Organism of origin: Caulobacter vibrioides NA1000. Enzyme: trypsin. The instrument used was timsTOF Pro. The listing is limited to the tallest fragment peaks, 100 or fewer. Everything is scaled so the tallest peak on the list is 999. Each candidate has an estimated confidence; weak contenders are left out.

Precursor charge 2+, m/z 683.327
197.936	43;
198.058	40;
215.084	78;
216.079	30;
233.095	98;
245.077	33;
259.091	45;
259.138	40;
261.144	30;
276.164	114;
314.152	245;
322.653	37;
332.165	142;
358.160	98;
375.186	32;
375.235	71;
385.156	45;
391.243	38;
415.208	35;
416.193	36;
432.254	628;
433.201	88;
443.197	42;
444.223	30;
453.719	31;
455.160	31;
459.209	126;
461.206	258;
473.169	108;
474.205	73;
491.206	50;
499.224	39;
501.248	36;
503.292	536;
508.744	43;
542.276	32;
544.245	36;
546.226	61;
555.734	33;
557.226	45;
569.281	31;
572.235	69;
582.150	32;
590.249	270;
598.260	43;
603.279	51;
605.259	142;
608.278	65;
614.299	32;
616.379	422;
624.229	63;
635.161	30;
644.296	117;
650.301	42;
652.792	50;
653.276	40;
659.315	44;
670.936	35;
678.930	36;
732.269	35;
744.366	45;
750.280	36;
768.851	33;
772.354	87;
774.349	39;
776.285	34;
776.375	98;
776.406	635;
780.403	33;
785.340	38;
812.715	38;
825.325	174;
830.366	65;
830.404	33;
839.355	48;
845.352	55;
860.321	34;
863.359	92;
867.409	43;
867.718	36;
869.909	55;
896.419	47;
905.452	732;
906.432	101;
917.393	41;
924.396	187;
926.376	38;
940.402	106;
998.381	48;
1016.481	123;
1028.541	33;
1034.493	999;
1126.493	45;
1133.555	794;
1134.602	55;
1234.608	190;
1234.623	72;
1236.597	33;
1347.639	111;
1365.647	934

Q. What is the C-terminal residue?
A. That is arginine (R).

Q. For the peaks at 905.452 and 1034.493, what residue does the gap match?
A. The gap is 129.041, which matches glutamate (E), residue mass 129.043.

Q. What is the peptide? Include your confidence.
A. MTVEEC[Carbamidomethyl]LAGVTR
Reliability: 0.99

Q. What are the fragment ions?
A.
y2 276.164
y3 375.235
y4 432.254
y5 503.292
y6 616.379
y7 776.406
y8 905.452
y9 1034.493
y10 1133.555
y11 1234.608
b2 233.095
b3 332.165
b4 461.206
b5 590.249
b6 750.280
b7 863.359
y2-NH3 259.138
y8-H2O++ 444.223
y9-H2O 1016.481
y9-H2O++ 508.744
b2-H2O 215.084
b3-H2O 314.152
b4-H2O 443.197
b5-H2O 572.235
b6-H2O 732.269
b7-H2O 845.352
precursor 1365.647
int EE 259.091
int VEE 358.160
int TVEE 459.209
int EC[Carbamidomethyl]LA 474.205

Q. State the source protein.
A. Imidazolonepropionase (hutI, B8H2S2), residues 339 to 350.

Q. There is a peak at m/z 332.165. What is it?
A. The signal at m/z 332.165 corresponds to b3, namely the first 3 residues (MTV), charge 1+.